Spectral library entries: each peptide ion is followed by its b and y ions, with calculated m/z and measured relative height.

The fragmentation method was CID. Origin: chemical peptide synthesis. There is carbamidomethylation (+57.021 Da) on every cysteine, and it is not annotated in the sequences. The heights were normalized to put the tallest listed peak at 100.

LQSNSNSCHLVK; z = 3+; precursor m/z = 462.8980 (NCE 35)
(147.113,0.7) <y1>
(242.150,10.2) <b2>
(246.181,1.1) <y2>
(328.681,0.1) <y5^2>
(329.182,0.7) <b3>
(359.265,0.9) <y3>
(372.197,0.9) <y6^2>
(429.219,1.0) <y7^2>
(472.735,1.4) <y8^2>
(496.324,5.5) <y4>
(514.714,0.5) <b9^2>
(529.756,3.5) <y9^2>
(530.257,3.5) <b5>
(571.256,2.4) <b10^2>
(573.272,100.0) <y10^2>
(620.791,3.5) <b11^2>
(637.301,12.4) <y11^2>
(644.300,0.9) <b6>
(656.355,1.3) <y5>
(731.332,0.1) <b7>
(743.387,1.2) <y6>
(857.430,0.4) <y7>
(891.362,0.1) <b8>
(944.462,0.4) <y8>
(1028.421,0.1) <b9>

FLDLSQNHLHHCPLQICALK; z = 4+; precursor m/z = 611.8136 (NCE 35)
(246.136,0.1) <y4^2>
(260.197,0.2) <y2>
(261.160,4.1) <b2>
(302.678,0.2) <y5^2>
(331.234,0.1) <y3>
(366.707,0.3) <y6^2>
(376.187,1.8) <b3>
(413.883,0.1) <y10^3>
(423.249,0.1) <y7^2>
(448.227,0.2) <b11^3>
(459.569,0.1) <y11^3>
(471.776,1.7) <y8^2>
(478.235,0.2) <b8^2>
(489.271,0.5) <b4>
(491.265,0.5) <y4>
(497.264,0.2) <y12^3>
(501.570,1.3) <b12^3>
(533.921,0.1) <b13^3>
(534.777,0.6) <b9^2>
(551.791,0.7) <y9^2>
(571.616,2.7) <b14^3>
(576.303,0.7) <b5>
(604.349,0.9) <y5>
(620.320,0.6) <y10^2>
(623.651,0.7) <y15^3>
(651.997,0.1) <b16^3>
(671.836,0.4) <b11^2>
(688.850,1.0) <y11^2>
(690.356,7.2) <y17^3>
(704.361,0.3) <b6>
(705.340,0.2) <b17^3>
(729.019,100.0) <b18^3>
(732.407,1.8) <y6>
(745.392,0.3) <y12^2>
(751.852,0.7) <b12^2>
(766.393,8.0) <y19^3>
(766.714,8.0) <b19^3>
(800.378,0.1) <b13^2>
(818.404,0.7) <b7>
(845.491,0.5) <y7>
(856.920,0.5) <b14^2>
(870.943,0.1) <y14^2>
(934.972,0.3) <y15^2>
(942.544,1.6) <y8>
(955.463,0.1) <b8>
(1035.030,0.1) <y17^2>
(1057.507,0.1) <b17^2>
(1093.025,0.3) <b18^2>
(1102.575,0.1) <y9>
(1205.606,0.1) <b10>

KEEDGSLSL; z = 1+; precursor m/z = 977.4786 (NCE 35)
(332.218,0.6) <y3>
(387.187,5.0) <b3>
(419.250,0.2) <y4>
(476.271,3.3) <y5>
(502.214,100.0) <b4>
(559.236,5.6) <b5>
(591.298,2.9) <y6>
(646.268,19.2) <b6>
(720.341,9.9) <y7>
(759.352,91.2) <b7>
(846.384,66.1) <b8>
(849.384,6.5) <y8>

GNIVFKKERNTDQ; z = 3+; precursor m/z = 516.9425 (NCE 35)
(147.076,2.1) <y1>
(172.072,14.6) <b2>
(262.103,1.9) <y2>
(285.156,14.1) <b3>
(317.151,0.5) <y5^2>
(330.197,0.2) <b6^2>
(363.151,1.0) <y3>
(384.224,3.3) <b4>
(394.245,1.3) <b7^2>
(445.720,5.5) <y7^2>
(458.766,4.9) <b8^2>
(509.767,5.5) <y8^2>
(531.293,1.8) <b5>
(536.817,1.2) <b9^2>
(583.302,58.2) <y9^2>
(593.838,1.6) <b10^2>
(632.836,100.0) <y10^2>
(633.295,79.3) <y5>
(644.362,8.5) <b11^2>
(659.388,1.6) <b6>
(689.378,34.6) <y11^2>
(701.875,97.5) <b12^2>
(746.399,0.9) <y12^2>
(762.338,3.4) <y6>
(787.482,0.8) <b7>
(890.433,2.1) <y7>
(916.525,0.2) <b8>
(1018.528,0.1) <y8>
(1165.596,0.1) <y9>
(1264.664,0.1) <y10>

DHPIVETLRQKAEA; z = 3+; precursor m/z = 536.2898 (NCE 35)
(219.098,0.7) <y2>
(232.119,0.2) <b4^2>
(253.093,26.9) <b2>
(290.135,0.9) <y3>
(346.174,0.4) <b6^2>
(350.146,0.8) <b3>
(396.698,0.5) <b7^2>
(408.240,0.9) <y7^2>
(418.230,1.0) <y4>
(458.764,5.6) <y8^2>
(463.230,1.4) <b4>
(523.285,2.7) <y9^2>
(531.291,0.1) <b9^2>
(546.288,1.0) <y5>
(562.298,0.7) <b5>
(572.820,3.6) <y10^2>
(595.320,2.2) <b10^2>
(629.362,6.3) <y11^2>
(659.367,2.2) <b11^2>
(677.888,100.0) <y12^2>
(691.341,1.3) <b6>
(694.886,2.8) <b12^2>
(702.389,1.5) <y6>
(746.418,0.3) <y13^2>
(759.407,1.5) <b13^2>
(792.389,0.3) <b7>
(815.473,2.2) <y7>
(916.521,1.3) <y8>
(1045.564,0.7) <y9>
(1061.574,0.1) <b9>
(1144.632,0.6) <y10>
(1189.632,0.1) <b10>
(1257.716,0.1) <y11>

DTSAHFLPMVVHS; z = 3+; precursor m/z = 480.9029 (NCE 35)
(217.082,0.5) <b2>
(221.126,0.1) <y4^2>
(243.109,14.1) <y2>
(256.609,0.1) <b5^2>
(304.114,0.1) <b3>
(330.143,0.1) <b6^2>
(335.173,7.6) <y6^2>
(342.177,0.6) <y3>
(375.151,0.1) <b4>
(386.685,3.1) <b7^2>
(435.211,1.1) <b8^2>
(441.246,1.1) <y4>
(465.249,0.4) <y8^2>
(500.731,0.4) <b9^2>
(512.210,0.1) <b5>
(550.266,0.5) <b10^2>
(569.297,0.4) <y10^2>
(572.286,0.9) <y5>
(599.800,100.0) <b11^2>
(612.813,5.6) <y11^2>
(659.278,0.3) <b6>
(668.329,0.8) <b12^2>
(669.339,6.1) <y6>
(772.362,3.3) <b7>
(782.423,0.2) <y7>
(1000.456,0.1) <b9>
(1099.524,0.1) <b10>

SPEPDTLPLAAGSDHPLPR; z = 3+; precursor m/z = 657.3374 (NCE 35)
(185.092,0.4) <b2>
(193.132,0.1) <y3^2>
(241.658,0.2) <y4^2>
(272.172,1.4) <y2>
(310.187,1.6) <y5^2>
(314.135,10.2) <b3>
(367.701,0.1) <y6^2>
(385.256,0.3) <y3>
(411.187,1.3) <b4>
(411.217,1.3) <y7^2>
(439.728,1.2) <y8^2>
(475.246,2.4) <y9^2>
(482.309,6.4) <y4>
(510.765,2.4) <y10^2>
(526.214,1.5) <b5>
(567.307,1.1) <y11^2>
(615.833,38.7) <y12^2>
(619.367,4.0) <y5>
(627.262,1.0) <b6>
(672.375,5.0) <y13^2>
(722.899,8.0) <y14^2>
(734.394,0.8) <y6>
(740.346,1.9) <b7>
(744.852,1.9) <b15^2>
(780.412,4.5) <y15^2>
(793.378,0.4) <b16^2>
(821.426,1.3) <y7>
(828.939,100.0) <y16^2>
(837.399,0.3) <b8>
(878.448,3.3) <y8>
(893.460,9.2) <y17^2>
(898.447,0.2) <b18^2>
(941.987,0.4) <y18^2>
(949.485,1.9) <y9>
(950.483,1.9) <b9>
(1020.522,1.2) <y10>
(1021.520,1.5) <b10>
(1092.557,0.2) <b11>
(1133.606,0.3) <y11>
(1149.579,0.2) <b12>
(1230.659,3.0) <y12>
(1236.611,0.1) <b13>
(1343.743,0.1) <y13>
(1351.638,0.6) <b14>
(1444.791,0.1) <y14>
(1488.697,0.1) <b15>

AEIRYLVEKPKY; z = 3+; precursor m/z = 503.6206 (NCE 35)
(182.081,5.7) <y1>
(201.087,6.2) <b2>
(204.118,0.1) <y3^2>
(235.640,0.4) <b4^2>
(268.166,1.2) <y4^2>
(310.176,1.3) <y2>
(314.171,0.3) <b3>
(317.171,1.0) <b5^2>
(332.687,1.3) <y5^2>
(373.713,8.9) <b6^2>
(382.221,7.6) <y6^2>
(407.229,17.2) <y3>
(423.248,1.7) <b7^2>
(438.763,1.3) <y7^2>
(470.272,4.7) <b4>
(487.769,0.3) <b8^2>
(520.295,0.6) <y8^2>
(535.324,10.0) <y4>
(551.816,0.3) <b9^2>
(598.345,10.4) <y9^2>
(600.343,3.1) <b10^2>
(633.336,8.2) <b5>
(664.366,100.0) <y5>
(664.390,100.0) <b11^2>
(719.409,11.5) <y11^2>
(746.420,24.0) <b6>
(763.435,17.3) <y6>
(845.488,7.6) <b7>
(876.519,0.8) <y7>
(974.531,5.8) <b8>
(1039.582,0.4) <y8>
(1102.625,6.4) <b9>
(1195.683,0.1) <y9>
(1199.678,0.1) <b10>

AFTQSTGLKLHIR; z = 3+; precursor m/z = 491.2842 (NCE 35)
(144.605,0.1) <y2^2>
(175.119,1.4) <y1>
(213.135,0.5) <y3^2>
(219.113,7.2) <b2>
(269.677,1.5) <y4^2>
(288.203,1.2) <y2>
(320.160,2.5) <b3>
(333.724,1.6) <y5^2>
(390.266,1.2) <y6^2>
(418.777,16.5) <y7^2>
(425.262,2.6) <y3>
(448.219,2.7) <b4>
(467.753,8.1) <b9^2>
(469.301,4.8) <y8^2>
(512.817,12.0) <y9^2>
(524.295,0.2) <b10^2>
(535.251,0.5) <b5>
(538.346,2.3) <y4>
(576.846,10.0) <y10^2>
(592.825,0.9) <b11^2>
(627.370,100.0) <y11^2>
(636.299,1.5) <b6>
(649.367,1.1) <b12^2>
(666.441,0.7) <y5>
(693.320,1.1) <b7>
(700.904,1.8) <y12^2>
(779.525,0.2) <y6>
(806.404,0.6) <b8>
(836.547,0.4) <y7>
(934.499,0.1) <b9>
(1024.626,0.1) <y9>

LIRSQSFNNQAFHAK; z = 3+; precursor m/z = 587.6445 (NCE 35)
(192.142,1.1) <b3^2>
(218.150,4.9) <y2>
(227.175,5.3) <b2>
(287.161,5.1) <y5^2>
(299.687,4.6) <b5^2>
(343.203,11.7) <b6^2>
(351.190,3.2) <y6^2>
(355.209,19.6) <y3>
(383.277,15.0) <b3>
(408.212,15.7) <y7^2>
(465.233,30.2) <y8^2>
(470.309,13.1) <b4>
(473.759,22.6) <b8^2>
(502.277,58.2) <y4>
(530.780,56.8) <b9^2>
(538.767,9.1) <y9^2>
(573.314,100.0) <y5>
(582.283,18.3) <y10^2>
(594.810,7.7) <b10^2>
(598.367,26.7) <b5>
(630.328,17.7) <b11^2>
(646.313,17.5) <y11^2>
(685.399,33.9) <b6>
(701.373,31.3) <y6>
(703.862,12.5) <b12^2>
(767.879,12.5) <y13^2>
(772.392,36.0) <b13^2>
(807.910,46.9) <b14^2>
(815.416,30.0) <y7>
(824.421,8.4) <y14^2>
(832.468,38.1) <b7>
(929.459,28.1) <y8>
(946.510,15.2) <b8>
(1060.553,6.9) <b9>
(1076.527,6.7) <y9>
(1163.559,0.8) <y10>
(1188.612,0.4) <b10>
(1259.649,0.7) <b11>
(1406.718,0.9) <b12>

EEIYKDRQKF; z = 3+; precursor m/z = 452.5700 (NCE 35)
(166.086,18.9) <y1>
(259.092,5.2) <b2>
(289.674,29.3) <y4^2>
(294.181,0.6) <y2>
(332.171,0.2) <b5^2>
(347.188,11.4) <y5^2>
(372.177,1.4) <b3>
(389.685,0.2) <b6^2>
(411.235,26.2) <y6^2>
(422.240,2.0) <y3>
(467.735,0.5) <b7^2>
(492.767,63.4) <y7^2>
(531.764,3.5) <b8^2>
(535.240,0.1) <b4>
(549.309,64.8) <y8^2>
(578.341,3.1) <y4>
(595.812,100.0) <b9^2>
(613.830,4.0) <y9^2>
(663.335,0.8) <b5>
(693.368,1.0) <y5>
(778.362,2.0) <b6>
(821.463,0.4) <y6>
(984.526,0.1) <y7>

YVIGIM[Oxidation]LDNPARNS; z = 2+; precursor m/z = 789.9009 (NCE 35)
(263.139,11.3) <b2>
(376.194,15.1) <y3>
(376.223,15.1) <b3>
(387.180,2.1) <y7^2>
(433.245,11.3) <b4>
(447.231,5.2) <y4>
(517.240,4.3) <y9^2>
(544.284,53.4) <y5>
(546.329,12.6) <b5>
(602.293,5.2) <y11^2>
(658.327,100.0) <y6>
(658.835,100.0) <y12^2>
(680.358,91.2) <b12^2>
(693.364,18.1) <b6>
(708.369,11.7) <y13^2>
(737.380,73.8) <b13^2>
(773.354,29.6) <y7>
(806.448,8.7) <b7>
(886.438,22.3) <y8>
(921.475,22.8) <b8>
(1033.473,50.4) <y9>
(1035.518,31.0) <b9>
(1132.571,2.9) <b10>
(1146.557,8.2) <y10>
(1203.579,53.7) <y11>
(1203.608,53.7) <b11>
(1316.663,14.5) <y12>
(1359.709,25.6) <b12>
(1415.731,0.2) <y13>

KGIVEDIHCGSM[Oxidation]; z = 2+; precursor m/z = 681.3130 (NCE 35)
(253.085,7.0) <y2>
(299.208,6.7) <b3>
(310.107,4.8) <y3>
(378.219,0.2) <b7^2>
(398.276,15.6) <b4>
(418.157,0.5) <y7^2>
(446.748,5.0) <b8^2>
(470.137,53.0) <y4>
(482.679,1.3) <y8^2>
(526.763,14.6) <b9^2>
(527.319,20.1) <b5>
(532.213,0.7) <y9^2>
(555.274,21.9) <b10^2>
(588.755,1.4) <y10^2>
(598.790,66.5) <b11^2>
(607.196,46.6) <y5>
(617.266,8.0) <y11^2>
(642.346,85.9) <b6>
(720.280,65.0) <y6>
(755.430,30.2) <b7>
(835.307,24.8) <y7>
(892.489,100.0) <b8>
(964.350,31.7) <y8>
(1052.519,24.0) <b9>
(1063.418,23.9) <y9>
(1109.541,11.1) <b10>
(1176.502,5.3) <y10>
(1196.573,7.5) <b11>
(1233.524,28.9) <y11>

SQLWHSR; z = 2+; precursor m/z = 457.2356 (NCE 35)
(175.119,21.0) <y1>
(216.098,59.2) <b2>
(262.151,20.2) <y2>
(293.148,0.7) <y4^2>
(326.664,0.7) <b5^2>
(329.182,23.5) <b3>
(349.690,14.6) <y5^2>
(370.180,0.4) <b6^2>
(399.210,43.1) <y3>
(413.720,8.0) <y6^2>
(515.261,10.1) <b4>
(585.289,85.1) <y4>
(652.320,15.5) <b5>
(698.373,100.0) <y5>
(739.352,5.0) <b6>
(826.432,0.3) <y6>